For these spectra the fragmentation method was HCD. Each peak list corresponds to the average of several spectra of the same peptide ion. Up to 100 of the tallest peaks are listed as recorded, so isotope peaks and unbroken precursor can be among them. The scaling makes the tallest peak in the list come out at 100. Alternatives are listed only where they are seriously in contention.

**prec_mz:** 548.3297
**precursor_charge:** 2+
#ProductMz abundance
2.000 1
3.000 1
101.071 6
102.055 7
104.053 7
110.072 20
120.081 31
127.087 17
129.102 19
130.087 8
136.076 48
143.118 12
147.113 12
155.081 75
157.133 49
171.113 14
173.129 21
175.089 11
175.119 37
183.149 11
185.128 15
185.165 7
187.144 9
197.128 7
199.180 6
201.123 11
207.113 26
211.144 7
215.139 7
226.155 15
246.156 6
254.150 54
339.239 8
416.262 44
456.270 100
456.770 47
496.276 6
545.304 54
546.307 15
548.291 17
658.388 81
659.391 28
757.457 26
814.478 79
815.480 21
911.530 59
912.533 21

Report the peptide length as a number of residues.
Residues: 11.

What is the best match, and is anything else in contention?
- ALPGVLEGIAR - near certain

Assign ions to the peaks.
456.27 [y9²⁺]; 658.39 [y6]; 814.48 [y8]; 155.08 [internal PG]; 911.53 [y9]; 545.30 [y5]; 254.15 [internal PGV]; 157.13 [a2]; 456.77 [y9²⁺ iso1]; 416.26 [y4]; 175.12 [y1]; 659.39 [y6 iso1]; 757.46 [y7]; 815.48 [y8 iso1]; 912.53 [y9 iso1]; 127.09 [internal PG-CO]; 185.13 [b2]; 546.31 [y5 iso1]; 171.11 [internal GI]; 143.12 [internal GI-CO]; 183.15 [internal LP-CO]; 102.06 [Imm-E]; 211.14 [internal LP]; 496.28 [internal PGVLE]; 246.16 [y2]

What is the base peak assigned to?
At m/z 456.270: y9²⁺, corresponding to the last 9 residues (PGVLEGIAR), charge 2+.

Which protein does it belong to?
Glycolate oxidase subunit GlcD (glcD, P0AEP9), residues 362 to 372.